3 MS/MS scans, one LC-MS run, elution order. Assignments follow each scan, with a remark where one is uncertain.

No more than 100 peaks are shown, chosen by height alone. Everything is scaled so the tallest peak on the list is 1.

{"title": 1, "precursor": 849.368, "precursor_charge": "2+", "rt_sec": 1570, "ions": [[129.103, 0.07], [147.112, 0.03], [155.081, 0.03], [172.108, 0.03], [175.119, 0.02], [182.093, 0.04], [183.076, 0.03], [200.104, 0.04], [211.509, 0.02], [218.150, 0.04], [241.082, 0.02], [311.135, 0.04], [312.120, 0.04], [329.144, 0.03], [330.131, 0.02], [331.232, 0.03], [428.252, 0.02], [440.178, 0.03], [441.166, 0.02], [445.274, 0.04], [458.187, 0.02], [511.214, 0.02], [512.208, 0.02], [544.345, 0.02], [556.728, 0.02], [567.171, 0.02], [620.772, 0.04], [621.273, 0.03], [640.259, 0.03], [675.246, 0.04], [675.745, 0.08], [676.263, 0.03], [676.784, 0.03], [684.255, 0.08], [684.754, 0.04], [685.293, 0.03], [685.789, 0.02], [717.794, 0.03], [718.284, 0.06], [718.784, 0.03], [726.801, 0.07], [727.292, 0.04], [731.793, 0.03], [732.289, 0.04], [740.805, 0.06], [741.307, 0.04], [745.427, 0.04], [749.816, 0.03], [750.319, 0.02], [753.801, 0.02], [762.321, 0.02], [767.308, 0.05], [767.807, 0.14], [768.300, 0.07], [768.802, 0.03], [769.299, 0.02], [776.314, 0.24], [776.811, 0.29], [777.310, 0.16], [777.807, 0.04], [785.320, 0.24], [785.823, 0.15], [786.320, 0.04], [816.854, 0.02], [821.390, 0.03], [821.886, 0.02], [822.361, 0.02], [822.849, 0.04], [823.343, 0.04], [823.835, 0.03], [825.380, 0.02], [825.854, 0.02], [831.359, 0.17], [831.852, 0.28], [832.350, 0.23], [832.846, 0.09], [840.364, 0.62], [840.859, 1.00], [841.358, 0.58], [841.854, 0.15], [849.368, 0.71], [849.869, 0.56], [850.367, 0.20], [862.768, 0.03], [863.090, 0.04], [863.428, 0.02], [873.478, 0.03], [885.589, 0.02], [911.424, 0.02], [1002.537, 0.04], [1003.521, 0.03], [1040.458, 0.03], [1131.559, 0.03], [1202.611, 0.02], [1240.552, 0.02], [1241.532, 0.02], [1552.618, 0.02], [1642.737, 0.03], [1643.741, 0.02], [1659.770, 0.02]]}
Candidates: not identified

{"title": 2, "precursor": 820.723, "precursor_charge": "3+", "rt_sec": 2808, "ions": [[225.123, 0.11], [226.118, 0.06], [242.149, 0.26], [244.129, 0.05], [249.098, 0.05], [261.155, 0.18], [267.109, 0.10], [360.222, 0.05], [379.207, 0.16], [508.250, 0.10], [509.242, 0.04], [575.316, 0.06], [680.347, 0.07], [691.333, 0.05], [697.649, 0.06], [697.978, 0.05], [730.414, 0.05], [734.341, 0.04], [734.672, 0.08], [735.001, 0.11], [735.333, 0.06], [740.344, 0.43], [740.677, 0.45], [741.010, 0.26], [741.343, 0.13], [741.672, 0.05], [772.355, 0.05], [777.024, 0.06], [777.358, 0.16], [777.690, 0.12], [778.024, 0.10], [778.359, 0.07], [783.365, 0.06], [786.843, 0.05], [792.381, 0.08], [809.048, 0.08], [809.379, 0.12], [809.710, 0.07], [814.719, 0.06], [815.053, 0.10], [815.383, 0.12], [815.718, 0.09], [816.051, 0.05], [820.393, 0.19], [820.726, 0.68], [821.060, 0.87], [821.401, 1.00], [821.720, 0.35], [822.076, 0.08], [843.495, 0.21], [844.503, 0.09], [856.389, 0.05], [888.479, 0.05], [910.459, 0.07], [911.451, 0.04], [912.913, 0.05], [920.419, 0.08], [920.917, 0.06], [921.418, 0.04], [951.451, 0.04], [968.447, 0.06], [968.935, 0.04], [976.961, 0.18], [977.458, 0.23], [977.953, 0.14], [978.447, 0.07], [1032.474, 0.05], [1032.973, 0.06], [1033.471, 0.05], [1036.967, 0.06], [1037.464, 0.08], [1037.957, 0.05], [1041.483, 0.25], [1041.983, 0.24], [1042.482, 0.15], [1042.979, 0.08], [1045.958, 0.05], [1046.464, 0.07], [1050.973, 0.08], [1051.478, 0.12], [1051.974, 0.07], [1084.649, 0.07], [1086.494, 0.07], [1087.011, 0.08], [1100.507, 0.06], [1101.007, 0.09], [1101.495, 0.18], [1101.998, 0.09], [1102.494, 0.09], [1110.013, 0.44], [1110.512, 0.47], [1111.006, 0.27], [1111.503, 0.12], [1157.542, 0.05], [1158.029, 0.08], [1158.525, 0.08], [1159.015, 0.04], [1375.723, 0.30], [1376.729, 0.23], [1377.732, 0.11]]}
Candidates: none found

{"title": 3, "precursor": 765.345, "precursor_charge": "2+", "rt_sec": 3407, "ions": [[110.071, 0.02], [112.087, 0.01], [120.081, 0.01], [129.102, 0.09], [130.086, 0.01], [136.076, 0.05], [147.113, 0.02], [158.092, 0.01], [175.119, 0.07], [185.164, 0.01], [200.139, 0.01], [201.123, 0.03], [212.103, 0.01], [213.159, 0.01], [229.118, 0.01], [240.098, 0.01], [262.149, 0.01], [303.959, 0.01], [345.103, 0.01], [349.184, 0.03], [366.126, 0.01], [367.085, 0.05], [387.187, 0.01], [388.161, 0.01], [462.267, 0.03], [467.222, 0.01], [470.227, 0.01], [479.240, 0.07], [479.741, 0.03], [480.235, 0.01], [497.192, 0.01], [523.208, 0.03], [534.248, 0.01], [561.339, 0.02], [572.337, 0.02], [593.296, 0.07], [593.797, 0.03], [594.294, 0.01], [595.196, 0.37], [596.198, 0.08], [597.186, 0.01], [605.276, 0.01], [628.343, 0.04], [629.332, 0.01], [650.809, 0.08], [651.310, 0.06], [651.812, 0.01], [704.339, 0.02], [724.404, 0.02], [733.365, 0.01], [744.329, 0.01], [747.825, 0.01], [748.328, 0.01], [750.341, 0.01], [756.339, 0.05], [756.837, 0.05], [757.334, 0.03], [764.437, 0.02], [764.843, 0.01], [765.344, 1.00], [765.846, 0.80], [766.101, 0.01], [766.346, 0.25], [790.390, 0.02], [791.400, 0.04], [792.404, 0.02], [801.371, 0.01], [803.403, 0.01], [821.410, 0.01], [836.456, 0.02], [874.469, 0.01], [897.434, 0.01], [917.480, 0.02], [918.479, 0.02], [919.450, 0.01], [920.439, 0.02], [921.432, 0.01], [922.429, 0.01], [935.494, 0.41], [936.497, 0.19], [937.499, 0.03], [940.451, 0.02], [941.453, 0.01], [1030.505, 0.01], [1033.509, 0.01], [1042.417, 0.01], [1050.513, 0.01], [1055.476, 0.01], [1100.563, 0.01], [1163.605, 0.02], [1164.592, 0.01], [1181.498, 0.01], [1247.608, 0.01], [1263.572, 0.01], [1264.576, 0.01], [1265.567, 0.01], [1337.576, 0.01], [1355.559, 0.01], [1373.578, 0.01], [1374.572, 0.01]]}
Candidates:
  GGDDLDPNYVLSSR with a sodium ion in place of a proton (+21.982 Da) (unlocalised), 90%
Labelled peaks: imm(R-NH3) = 112.087; imm(Y) = 136.076; y1-NH3 = 158.092; y1 = 175.119; internal VL-CO = 185.164; internal LS = 201.123; internal PN = 212.103; internal VL = 213.159; internal DL = 229.118; y2 = 262.149; y3 = 349.184; internal D[+21.9819]DL = 366.126; b4 = 367.085; y4 = 462.267; y5 = 561.339; b6 = 595.196; b6 iso1 = 596.198; y6 = 724.404; precursor-H2O++ = 756.339; precursor-H2O++ iso1 = 756.837; precursor-H2O++ iso2 = 757.334; precursor++ = 765.344; precursor++ iso1 = 765.846; precursor++ iso2 = 766.346; y7-NH3 = 821.410; y8-H2O = 917.480; y8-H2O iso1 = 918.479; y8 = 935.494; y8 iso1 = 936.497; y8 iso2 = 937.499; y9-NH3 = 1033.509; y9 = 1050.513; y10 = 1163.605; b11 = 1181.498; b13-H2O = 1337.576; b13 = 1355.559

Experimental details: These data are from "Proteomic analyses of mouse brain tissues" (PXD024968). The sample originates from Mus musculus. The study examines brain proteome changes in a creatine transporter (Slc6a8) knockout mouse model of creatine transporter deficiency and the effect of intranasal dodecyl creatine ester treatment. Label-free proteomics was done on cortex, hippocampus, cerebellum, brain stem and muscle from wild-type, vehicle-treated knockout and treated knockout mice (8 per group). This run set holds vehicle-treated knockout and wild-type mice. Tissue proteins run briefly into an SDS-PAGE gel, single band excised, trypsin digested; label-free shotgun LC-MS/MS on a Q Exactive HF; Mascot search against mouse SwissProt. Proteolysis: trypsin. Fragmentation by HCD; spectra measured on Q Exactive HF.